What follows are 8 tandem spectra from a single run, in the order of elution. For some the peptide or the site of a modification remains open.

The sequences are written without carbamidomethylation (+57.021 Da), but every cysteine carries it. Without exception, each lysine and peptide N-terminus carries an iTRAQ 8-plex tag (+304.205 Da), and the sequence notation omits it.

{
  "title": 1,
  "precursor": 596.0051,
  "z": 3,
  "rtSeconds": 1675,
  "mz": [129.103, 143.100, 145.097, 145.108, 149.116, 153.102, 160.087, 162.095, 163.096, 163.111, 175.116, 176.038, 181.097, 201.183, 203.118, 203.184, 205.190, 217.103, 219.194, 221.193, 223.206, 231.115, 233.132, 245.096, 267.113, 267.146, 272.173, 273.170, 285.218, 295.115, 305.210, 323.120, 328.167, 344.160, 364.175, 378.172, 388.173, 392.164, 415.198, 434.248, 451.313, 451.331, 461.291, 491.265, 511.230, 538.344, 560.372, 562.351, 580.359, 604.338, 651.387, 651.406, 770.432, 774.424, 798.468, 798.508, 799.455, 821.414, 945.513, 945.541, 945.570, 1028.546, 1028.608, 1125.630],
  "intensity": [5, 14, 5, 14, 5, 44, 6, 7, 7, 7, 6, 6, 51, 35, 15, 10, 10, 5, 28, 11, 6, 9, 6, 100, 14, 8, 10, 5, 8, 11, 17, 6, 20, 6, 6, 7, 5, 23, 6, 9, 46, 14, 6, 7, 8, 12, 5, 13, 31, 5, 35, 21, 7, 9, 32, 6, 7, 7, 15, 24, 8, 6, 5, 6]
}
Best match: EGLTSVEEVSK
Estimated probability: 90%
What each peak is:
m/z 451.313: y(1)
m/z 305.210: whole tag
m/z 538.344: y(2)
m/z 434.248: b(1)
m/z 774.424: b(5)-H2O

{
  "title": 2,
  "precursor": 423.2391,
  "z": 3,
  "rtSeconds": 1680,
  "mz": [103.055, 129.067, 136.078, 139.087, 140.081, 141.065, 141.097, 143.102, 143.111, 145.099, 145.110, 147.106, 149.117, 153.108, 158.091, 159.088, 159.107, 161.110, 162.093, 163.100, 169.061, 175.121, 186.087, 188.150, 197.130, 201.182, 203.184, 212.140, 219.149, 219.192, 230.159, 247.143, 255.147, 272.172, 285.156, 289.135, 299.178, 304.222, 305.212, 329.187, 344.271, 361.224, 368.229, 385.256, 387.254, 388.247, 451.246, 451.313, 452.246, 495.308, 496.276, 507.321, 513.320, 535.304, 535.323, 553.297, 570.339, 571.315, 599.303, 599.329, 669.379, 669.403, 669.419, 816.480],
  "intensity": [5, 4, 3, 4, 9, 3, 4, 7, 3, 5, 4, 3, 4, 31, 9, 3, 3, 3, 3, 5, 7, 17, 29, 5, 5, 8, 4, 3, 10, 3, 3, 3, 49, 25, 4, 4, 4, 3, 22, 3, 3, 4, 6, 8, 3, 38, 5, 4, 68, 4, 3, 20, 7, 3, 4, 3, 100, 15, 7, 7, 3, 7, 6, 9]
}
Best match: M[Oxidation]FVGQIPR
Estimated probability: 99%
What each peak is:
m/z 570.339: y(5)
m/z 452.246: b(1)
m/z 255.147: y(2)-NH3
m/z 186.087: GQ internal
m/z 272.172: y(2)
m/z 305.212: whole tag
m/z 175.121: y(1)
m/z 571.315: a(2)
m/z 219.149: FV-CO internal
m/z 816.480: y(7)
m/z 158.091: y(1)-NH3
m/z 385.256: y(3)
m/z 513.320: y(4)
m/z 669.403: y(6)
m/z 368.229: y(3)-NH3
m/z 285.156: VGQ internal
m/z 495.308: y(4)-H2O
m/z 535.323: b(2)-CH4SO
m/z 247.143: FV internal

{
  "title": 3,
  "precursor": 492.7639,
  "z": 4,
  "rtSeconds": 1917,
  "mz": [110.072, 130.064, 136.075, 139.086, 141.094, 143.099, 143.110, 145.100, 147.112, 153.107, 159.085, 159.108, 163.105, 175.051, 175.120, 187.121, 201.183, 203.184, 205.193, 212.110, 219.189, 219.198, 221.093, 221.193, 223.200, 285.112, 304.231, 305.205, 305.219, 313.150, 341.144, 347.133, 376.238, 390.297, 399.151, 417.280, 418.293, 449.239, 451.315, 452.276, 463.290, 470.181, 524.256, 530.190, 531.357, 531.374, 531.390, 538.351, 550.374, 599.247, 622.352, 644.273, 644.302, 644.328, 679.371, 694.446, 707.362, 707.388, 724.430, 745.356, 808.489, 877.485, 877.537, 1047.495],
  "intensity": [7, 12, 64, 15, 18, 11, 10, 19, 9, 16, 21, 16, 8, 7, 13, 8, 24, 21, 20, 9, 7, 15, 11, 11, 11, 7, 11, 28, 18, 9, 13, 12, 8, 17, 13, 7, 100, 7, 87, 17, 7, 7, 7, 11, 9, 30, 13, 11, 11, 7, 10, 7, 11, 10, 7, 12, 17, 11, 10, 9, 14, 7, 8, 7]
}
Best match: WSEPNEEELVK
Estimated probability: 60%
Could also be: another sequence or form (40%)
What each peak is:
m/z 451.315: y(1)
m/z 707.362: b(3)
m/z 452.276: y(5)-H2O++
m/z 622.352: y(8)-H2O++
m/z 463.290: a(1)
m/z 679.371: a(3)
m/z 1047.495: b(6)

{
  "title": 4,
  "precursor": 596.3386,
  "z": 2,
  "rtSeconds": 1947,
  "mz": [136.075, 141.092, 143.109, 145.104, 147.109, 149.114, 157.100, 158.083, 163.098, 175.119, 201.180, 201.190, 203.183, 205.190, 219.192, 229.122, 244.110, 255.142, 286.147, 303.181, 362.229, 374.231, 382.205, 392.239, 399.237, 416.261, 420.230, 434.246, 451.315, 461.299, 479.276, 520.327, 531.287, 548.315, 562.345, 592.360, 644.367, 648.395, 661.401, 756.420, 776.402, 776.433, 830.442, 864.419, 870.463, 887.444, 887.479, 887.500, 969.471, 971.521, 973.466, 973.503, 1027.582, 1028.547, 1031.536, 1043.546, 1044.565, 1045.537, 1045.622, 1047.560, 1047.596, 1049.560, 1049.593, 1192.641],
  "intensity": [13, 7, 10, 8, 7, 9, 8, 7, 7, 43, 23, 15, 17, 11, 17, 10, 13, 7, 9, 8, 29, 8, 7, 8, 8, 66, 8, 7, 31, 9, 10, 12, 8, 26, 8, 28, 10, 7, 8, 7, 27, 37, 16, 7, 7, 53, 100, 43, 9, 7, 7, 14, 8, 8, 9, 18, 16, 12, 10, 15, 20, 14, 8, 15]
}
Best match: GWIDLQR
Estimated probability: 99%
What each peak is:
m/z 416.261: y(3)
m/z 175.119: y(1)
m/z 776.433: b(4)
m/z 362.229: b(1)
m/z 548.315: b(2)
m/z 830.442: y(6)
m/z 520.327: a(2)
m/z 644.367: y(5)
m/z 286.147: y(2)-NH3
m/z 303.181: y(2)
m/z 399.237: y(3)-NH3
m/z 531.287: y(4)
m/z 661.401: b(3)

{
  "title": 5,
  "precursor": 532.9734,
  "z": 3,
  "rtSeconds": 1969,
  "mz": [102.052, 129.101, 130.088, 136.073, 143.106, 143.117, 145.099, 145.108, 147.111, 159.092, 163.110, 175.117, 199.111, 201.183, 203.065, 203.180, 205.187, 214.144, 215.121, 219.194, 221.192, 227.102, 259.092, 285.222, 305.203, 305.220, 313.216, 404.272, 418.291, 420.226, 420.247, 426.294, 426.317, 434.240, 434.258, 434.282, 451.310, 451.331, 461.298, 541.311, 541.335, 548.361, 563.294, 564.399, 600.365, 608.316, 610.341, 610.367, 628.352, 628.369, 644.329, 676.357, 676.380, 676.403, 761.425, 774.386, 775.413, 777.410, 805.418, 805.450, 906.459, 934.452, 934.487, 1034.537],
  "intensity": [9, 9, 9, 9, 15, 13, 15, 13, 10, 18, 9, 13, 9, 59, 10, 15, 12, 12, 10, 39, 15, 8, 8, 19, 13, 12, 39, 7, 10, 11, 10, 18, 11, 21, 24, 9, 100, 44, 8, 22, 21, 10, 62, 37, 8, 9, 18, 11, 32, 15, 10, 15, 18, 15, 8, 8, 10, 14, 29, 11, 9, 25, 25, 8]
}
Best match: EELEEVIK
Estimated probability: 90%
What each peak is:
m/z 451.310: y(1)
m/z 563.294: b(2)
m/z 564.399: y(2)
m/z 805.418: b(4)
m/z 934.452: b(5)
m/z 434.258: b(1)
m/z 676.380: b(3)
m/z 434.282: y(1)-NH3

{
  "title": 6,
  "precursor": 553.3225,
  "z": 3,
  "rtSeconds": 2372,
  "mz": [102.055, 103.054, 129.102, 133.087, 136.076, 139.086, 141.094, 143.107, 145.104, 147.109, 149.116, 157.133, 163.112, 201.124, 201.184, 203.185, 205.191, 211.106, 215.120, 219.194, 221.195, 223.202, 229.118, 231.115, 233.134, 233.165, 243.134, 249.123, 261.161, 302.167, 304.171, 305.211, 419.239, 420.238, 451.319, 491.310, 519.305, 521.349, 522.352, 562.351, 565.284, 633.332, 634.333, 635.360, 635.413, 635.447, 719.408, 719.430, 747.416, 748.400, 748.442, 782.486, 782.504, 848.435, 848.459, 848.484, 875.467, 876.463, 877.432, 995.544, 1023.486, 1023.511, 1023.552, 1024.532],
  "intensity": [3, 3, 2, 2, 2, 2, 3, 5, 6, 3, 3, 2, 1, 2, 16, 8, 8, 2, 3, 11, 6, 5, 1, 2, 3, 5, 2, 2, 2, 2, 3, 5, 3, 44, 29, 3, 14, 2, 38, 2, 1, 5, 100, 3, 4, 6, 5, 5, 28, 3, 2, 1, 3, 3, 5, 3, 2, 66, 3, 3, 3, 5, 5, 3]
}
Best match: DVDLEFLAK
Estimated probability: 99%
What each peak is:
m/z 634.333: b(3)
m/z 876.463: b(5)
m/z 420.238: b(1)
m/z 522.352: y(2)
m/z 451.319: y(1)
m/z 747.416: b(4)
m/z 519.305: b(2)
m/z 305.211: whole tag
m/z 848.459: a(5)
m/z 233.165: FL-CO internal
m/z 491.310: a(2)
m/z 102.055: immonium E
m/z 782.504: y(4)
m/z 201.124: DL-CO internal
m/z 261.161: FL internal
m/z 243.134: LE internal
m/z 229.118: DL internal

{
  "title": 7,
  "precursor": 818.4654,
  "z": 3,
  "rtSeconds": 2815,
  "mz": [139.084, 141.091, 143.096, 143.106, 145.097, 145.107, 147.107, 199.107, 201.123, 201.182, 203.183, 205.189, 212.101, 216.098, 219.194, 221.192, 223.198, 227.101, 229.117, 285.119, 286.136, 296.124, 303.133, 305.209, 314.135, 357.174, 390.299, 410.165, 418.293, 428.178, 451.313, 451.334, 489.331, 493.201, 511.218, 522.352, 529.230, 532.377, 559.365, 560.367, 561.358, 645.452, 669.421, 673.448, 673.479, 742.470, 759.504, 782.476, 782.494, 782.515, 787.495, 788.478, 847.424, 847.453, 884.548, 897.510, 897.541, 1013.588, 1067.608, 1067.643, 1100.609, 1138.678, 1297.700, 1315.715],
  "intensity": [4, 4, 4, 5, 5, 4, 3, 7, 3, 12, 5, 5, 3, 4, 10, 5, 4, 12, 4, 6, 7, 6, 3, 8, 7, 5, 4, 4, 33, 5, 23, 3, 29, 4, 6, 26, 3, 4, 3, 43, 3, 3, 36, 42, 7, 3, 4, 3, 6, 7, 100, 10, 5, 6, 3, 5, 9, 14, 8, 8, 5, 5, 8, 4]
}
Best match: LAALNPESNTAGLDIFAK
Estimated probability: 99%
What each peak is:
m/z 787.495: b(5)
m/z 560.367: b(3)
m/z 673.448: b(4)
m/z 669.421: y(3)
m/z 418.293: b(1)
m/z 489.331: b(2)
m/z 522.352: y(2)
m/z 451.313: y(1)
m/z 1013.588: b(7)
m/z 227.101: PE internal
m/z 897.541: y(5)
m/z 1067.643: y(7)
m/z 1297.700: b(10)-H2O
m/z 305.209: whole tag
m/z 782.515: y(4)
m/z 199.107: PE-CO internal
m/z 314.135: PES internal
m/z 286.136: GLD internal
m/z 296.124: PES-H2O internal
m/z 1100.609: b(8)
m/z 1138.678: y(8)
m/z 357.174: AGLD internal
m/z 428.178: NPES internal
m/z 390.299: a(1)
m/z 759.504: a(5)
m/z 532.377: a(3)
m/z 1315.715: b(10)
m/z 229.117: LD internal
m/z 216.098: NT internal
m/z 884.548: b(6)
m/z 212.101: NP internal
m/z 201.123: LD-CO internal

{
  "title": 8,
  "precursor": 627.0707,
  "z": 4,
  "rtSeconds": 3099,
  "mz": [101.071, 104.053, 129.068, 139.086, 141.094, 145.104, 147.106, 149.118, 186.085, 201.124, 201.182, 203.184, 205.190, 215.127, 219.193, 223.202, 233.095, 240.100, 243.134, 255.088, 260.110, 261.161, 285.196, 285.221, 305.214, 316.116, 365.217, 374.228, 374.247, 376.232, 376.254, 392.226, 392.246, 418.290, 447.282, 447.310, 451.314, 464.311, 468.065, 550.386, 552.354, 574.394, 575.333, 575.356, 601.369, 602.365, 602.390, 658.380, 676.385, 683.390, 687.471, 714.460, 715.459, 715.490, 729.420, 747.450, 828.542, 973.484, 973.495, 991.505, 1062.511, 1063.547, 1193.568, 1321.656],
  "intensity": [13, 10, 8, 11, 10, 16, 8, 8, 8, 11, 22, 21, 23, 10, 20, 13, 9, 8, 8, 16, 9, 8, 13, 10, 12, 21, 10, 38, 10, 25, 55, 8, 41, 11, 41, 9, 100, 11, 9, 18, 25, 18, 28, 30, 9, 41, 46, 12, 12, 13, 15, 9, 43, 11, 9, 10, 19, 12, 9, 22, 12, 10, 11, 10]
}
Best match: AAQTAEDAMQIMEQMTK
Estimated probability: 99%
What each peak is:
m/z 451.314: y(1)
m/z 376.254: b(1)
m/z 447.282: b(2)
m/z 575.356: b(3)
m/z 991.505: b(7)
m/z 316.116: AED internal
m/z 101.071: immonium Q
m/z 658.380: b(4)-H2O
m/z 305.214: whole tag
m/z 676.385: b(4)
m/z 973.484: b(7)-H2O
m/z 1193.568: b(9)
m/z 104.053: immonium M
m/z 1321.656: b(10)
m/z 729.420: b(5)-H2O

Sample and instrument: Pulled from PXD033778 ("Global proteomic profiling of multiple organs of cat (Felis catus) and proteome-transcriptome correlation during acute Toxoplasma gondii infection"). Species: Felis catus. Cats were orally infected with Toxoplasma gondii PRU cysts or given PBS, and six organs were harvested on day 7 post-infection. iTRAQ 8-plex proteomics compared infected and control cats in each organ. Sample conditions: time: 7 days post-infection. Proteolysis: trypsin. The instrument was TripleTOF 5600.